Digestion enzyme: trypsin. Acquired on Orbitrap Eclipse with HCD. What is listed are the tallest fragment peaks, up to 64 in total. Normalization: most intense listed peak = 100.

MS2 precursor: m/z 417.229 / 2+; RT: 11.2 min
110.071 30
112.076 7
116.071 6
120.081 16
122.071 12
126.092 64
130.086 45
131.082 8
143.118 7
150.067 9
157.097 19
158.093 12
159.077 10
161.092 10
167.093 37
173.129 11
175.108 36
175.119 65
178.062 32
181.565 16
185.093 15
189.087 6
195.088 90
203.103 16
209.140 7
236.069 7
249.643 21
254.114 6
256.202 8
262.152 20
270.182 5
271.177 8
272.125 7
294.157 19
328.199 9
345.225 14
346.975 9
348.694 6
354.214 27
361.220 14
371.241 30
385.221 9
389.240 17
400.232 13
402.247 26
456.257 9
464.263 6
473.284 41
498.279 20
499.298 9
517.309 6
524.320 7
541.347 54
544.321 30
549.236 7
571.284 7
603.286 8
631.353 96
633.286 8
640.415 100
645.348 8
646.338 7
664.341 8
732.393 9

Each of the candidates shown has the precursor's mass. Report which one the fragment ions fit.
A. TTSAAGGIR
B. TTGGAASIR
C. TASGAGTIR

The answer is A.

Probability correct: 99%
Explained peaks: 175.119 y1 | 345.225 y3 | 402.247 y4 | 473.284 y5 | 544.321 y6 | 631.353 y7 | 203.103 b2 | 158.093 y1-NH3 | 271.177 y2-NH3 | 328.199 y3-NH3 | 385.221 y4-NH3 | 456.257 y5-NH3 | 185.093 b2-H2O | 272.125 b3-H2O | 175.108 a2